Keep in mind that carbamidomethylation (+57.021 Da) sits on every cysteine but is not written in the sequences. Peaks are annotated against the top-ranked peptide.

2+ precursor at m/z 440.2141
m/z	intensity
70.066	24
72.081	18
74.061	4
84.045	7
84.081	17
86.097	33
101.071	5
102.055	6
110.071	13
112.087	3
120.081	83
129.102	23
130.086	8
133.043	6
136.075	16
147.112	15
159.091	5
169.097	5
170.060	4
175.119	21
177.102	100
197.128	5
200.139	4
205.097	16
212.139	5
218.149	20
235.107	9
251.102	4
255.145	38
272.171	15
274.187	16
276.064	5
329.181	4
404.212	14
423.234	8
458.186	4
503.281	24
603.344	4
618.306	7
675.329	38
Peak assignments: 147.11 y1 +K, 218.15 y2 +A, 404.21 y4 +GE, 503.28 y5 +V, 618.31 y6 +D, 675.33 y7 +G, 205.10 b2 +GF, 129.10 y1-H2O, 130.09 y1-NH3, 200.14 y2-H2O, 329.18 y3-H2O, 177.10 a2, 72.08 V immonium, 84.05 E-H2O immonium, 84.08 K-NH3 immonium, 102.06 E immonium, 120.08 F immonium
Call: GFGDVGEAK (99%)
Modified residues: none
Chemical formula: C38H58N10O14
Calculated monoisotopic mass: 878.4134 Da
Precursor error: +0.3 ppm
Matched intensity: 62%
Cleavages seen: 6 of 8

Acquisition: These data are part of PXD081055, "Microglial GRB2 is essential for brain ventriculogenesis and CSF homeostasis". Derived from Mus musculus. Recorded for this sample: material: whole brain; genotype: microglia-specific Grb2 knockout (Cx3cr1-Cre Grb2 fl/fl); health: hydrocephalus. The digestion used trypsin. Instrument: Q Exactive Plus (fragmentation by HCD).